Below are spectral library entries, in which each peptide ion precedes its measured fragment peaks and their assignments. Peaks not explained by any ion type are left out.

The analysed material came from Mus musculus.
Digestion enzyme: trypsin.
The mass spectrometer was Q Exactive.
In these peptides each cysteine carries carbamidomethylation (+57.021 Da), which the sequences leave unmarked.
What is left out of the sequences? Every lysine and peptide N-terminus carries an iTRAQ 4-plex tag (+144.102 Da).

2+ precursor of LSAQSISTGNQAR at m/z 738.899
145.108	100	intact tag
158.092	12	y1-NH3
175.119	79	y1
230.198	24	a1
246.156	11	y2
258.192	33	b1
345.224	18	b2
388.267	15	a3
398.252	13	b3-H2O
416.262	33	b3
516.327	12	a4
544.321	27	b4
545.281	11	y5
613.342	20	b5-H2O
631.353	11	b5
646.327	11	y6
726.426	10	b6-H2O
733.360	35	y7
846.441	23	y8
933.472	54	y9
1043.514	13	y10-H2O
1044.503	17	y10-NH3
1061.531	18	y10
1132.568	21	y11
1202.574	14	y12-NH3
1219.603	69	y12
P(correct): 99%

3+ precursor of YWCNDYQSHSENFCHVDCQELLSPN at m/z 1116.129
110.071	34	imm H
133.043	6	imm C(cam)
133.061	17	y1
136.075	12	imm Y
145.109	19	intact tag
157.097	14	internal-SP-CO
185.092	9	internal-SP
209.140	6	internal-HV-CO
213.087	23	y2-NH3
225.098	6	internal-SH
230.114	100	y2
237.135	8	internal-HV
308.172	24	b1
317.145	22	y3
494.253	10	b2
654.283	7	b3
864.845	14	b12 2+
883.354	43	b5
938.377	19	b13 2+
1009.399	9	b14-H2O 2+
1046.417	17	b6
1261.501	7	b8
P(correct): 99%

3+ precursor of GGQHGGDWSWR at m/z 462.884
110.071	100	imm H
145.108	32	intact tag
158.092	13	y1-NH3
159.092	39	imm W
175.119	51	y1
202.130	5	b1
231.157	6	a2
246.124	8	internal-WS-CO
254.125	5	b4-NH3 2+
259.152	34	b2
262.639	17	b4 2+
274.119	10	internal-WS
291.150	12	b5 2+
319.660	5	b6 2+
344.172	10	y2-NH3
359.216	33	a3
361.198	7	y2
377.173	11	b7 2+
387.211	65	b3
431.205	7	y3-NH3
448.231	16	y3
581.288	10	b5
634.309	37	y4
806.359	10	y6
863.380	28	y7
P(correct): 99%